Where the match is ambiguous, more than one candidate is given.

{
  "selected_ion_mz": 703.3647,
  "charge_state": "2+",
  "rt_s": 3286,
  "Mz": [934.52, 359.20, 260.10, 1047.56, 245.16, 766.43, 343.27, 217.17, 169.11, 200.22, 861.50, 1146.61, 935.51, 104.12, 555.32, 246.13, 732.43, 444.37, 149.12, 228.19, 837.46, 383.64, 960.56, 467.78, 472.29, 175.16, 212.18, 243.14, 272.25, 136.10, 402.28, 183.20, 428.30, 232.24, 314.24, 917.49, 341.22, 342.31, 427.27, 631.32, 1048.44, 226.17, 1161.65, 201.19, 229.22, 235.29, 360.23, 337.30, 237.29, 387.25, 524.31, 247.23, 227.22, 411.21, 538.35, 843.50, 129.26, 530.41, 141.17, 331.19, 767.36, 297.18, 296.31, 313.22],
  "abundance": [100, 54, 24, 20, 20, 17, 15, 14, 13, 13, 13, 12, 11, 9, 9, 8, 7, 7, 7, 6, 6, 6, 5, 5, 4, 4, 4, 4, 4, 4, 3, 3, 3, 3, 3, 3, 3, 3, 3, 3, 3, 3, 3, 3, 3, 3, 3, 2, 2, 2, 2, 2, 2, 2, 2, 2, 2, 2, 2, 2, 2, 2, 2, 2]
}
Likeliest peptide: LMNLPAPNPDAPR
Assignment confidence: 99%
Monoisotopic mass: 1404.7184 Da; Mass error: -2.5 ppm; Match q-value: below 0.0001; Observed mass: 1404.715 Da; Residues whose order the peaks leave open: L1-M2, P7-N8, P9-D10
Identified fragments: y9 = 934.52, b3 = 359.20, y10 = 1047.56, b2 = 245.16, y7 = 766.43, y3 = 343.27, a2 = 217.17, y9 M+1 = 935.51, imm M = 104.12, y5 = 555.32, a4 = 444.37, y8 = 837.46, y9(2+) = 467.78, b4 = 472.29, y1 = 175.16, y2 = 272.25, y9-17 = 917.49, b3-18 = 341.22, y10 M+1 = 1048.44, y11 = 1161.65, b3 M+1 = 360.23, y10(2+) = 524.31, y5-17 = 538.35, a3 = 331.19, y7 M+1 = 767.36

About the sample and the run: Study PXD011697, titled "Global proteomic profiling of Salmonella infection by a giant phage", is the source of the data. The biological material was derived from Salmonella phage SPN3US. Recorded for this sample: material: cells; medium: M9CA medium with glucose. Protein cleavage by trypsin. The measurements were made on Orbitrap Fusion Lumos. Fragment m/z values are accurate only to about 0.5.